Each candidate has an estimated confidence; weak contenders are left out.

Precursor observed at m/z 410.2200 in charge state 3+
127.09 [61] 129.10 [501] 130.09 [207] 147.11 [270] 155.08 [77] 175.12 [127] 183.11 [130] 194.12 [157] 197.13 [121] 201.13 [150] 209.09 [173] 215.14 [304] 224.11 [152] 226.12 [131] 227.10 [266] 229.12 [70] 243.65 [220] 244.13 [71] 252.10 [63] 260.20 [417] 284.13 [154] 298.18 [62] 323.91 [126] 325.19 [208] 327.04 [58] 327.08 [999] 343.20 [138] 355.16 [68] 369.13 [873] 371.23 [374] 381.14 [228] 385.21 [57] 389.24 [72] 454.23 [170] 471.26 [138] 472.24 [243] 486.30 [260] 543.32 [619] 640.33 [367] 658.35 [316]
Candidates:
#1 N[Deamidated]KVEVDGPELK: probable, 90%
Chemical formula: C53H89N13O20; Calculated mass: 1227.6347 Da; Protein's organism: Homo sapiens; Measured neutral mass: 1227.638 Da; Order not fixed by the main ion series: N1-K2
Peak annotations: 543.32 y5, 129.10 y1-H2O, 260.20 y2, 371.23 y3-H2O, 640.33 y6-H2O, 658.35 y6, 147.11 y1, 227.10 b2-NH3, 486.30 y4, 472.24 b4, 243.65 y4^2, 325.19 b3-H2O, 130.09 y1-NH3, 454.23 b4-H2O, 284.13 int(GPE), 201.13 int(VE-CO), 343.20 b3, 226.12 b2-H2O, 155.08 int(GP), 389.24 y3, 244.13 b2, 229.12 int(VE), 127.09 int(GP-CO)

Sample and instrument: Sample species: Homo sapiens. The protease used was trypsin. The peptide ions were fragmented by HCD.